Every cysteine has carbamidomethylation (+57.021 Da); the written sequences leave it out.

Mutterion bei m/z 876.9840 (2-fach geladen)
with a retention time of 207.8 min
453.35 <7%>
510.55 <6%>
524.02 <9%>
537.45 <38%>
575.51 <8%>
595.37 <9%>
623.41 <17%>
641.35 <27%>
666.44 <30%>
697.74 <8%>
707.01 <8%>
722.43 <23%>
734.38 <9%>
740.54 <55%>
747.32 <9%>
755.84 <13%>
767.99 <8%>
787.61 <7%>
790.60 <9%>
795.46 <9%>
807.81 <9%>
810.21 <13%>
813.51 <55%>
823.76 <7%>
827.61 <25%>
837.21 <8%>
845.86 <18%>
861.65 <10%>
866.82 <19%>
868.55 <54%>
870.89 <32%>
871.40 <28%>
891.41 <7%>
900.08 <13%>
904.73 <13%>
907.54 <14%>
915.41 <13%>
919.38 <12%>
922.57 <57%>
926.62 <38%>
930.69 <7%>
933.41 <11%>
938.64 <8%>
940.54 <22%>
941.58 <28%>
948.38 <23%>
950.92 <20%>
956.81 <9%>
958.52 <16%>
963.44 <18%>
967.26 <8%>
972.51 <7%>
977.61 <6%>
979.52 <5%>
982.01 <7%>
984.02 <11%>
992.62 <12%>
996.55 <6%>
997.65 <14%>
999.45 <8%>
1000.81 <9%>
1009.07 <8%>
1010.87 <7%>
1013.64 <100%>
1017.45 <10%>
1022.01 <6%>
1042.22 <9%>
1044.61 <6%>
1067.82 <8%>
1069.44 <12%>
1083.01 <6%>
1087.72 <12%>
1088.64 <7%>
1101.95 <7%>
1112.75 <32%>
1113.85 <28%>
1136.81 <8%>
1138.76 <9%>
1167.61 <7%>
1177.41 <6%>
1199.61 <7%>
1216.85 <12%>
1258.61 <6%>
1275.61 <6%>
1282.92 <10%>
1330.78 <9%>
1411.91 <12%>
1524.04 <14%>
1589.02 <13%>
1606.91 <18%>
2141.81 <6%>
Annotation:
453.35,b4-H2O
510.55,b5-H2O
537.45,y4
623.41,b6-H2O
641.35,b6
666.44,y5
722.43,b7-H2O
740.54,b7
795.46,y6-H2O
813.51,y6
827.61,b8
922.57,b9-H2O
926.62,y7
940.54,b9
996.55,y8-NH3
1013.64,y8
1087.72,b10
1088.64,b10 13C
1112.75,y9
1113.85,y9 13C
1216.85,b11
1282.92,y11
1330.78,b12
1411.91,y12
1589.02,b14-H2O
1606.91,b14
Possible sequences: {"ELVEGIVSLFENYLK": "confident"}
Modifications: none; Molecular formula: C82H129N17O25; Calculated mass: 1751.9346 Da; Explained intensity: 47%; Bonds covered: 10 of 14; Source protein: ATP phosphoribosyltransferase (hisG1, A0A975BTH6); Protein's organism: Desulfonema magnum; Precursor neutral mass: 1751.953 Da; Stretches of unproven order: E1-V3, G5-I6, Y13-L14

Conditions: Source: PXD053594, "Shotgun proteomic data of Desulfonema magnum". The sample derives from Desulfonema magnum str. Montpellier. Sample conditions: material: cells; medium: fumarate; extract: whole-cell lysate, in-solution tryptic digest (shotgun). enzyme=trypsin. Measured on Bruker Daltonics amaZon series. Fragment masses are of low resolution, good to about 0.5 m/z.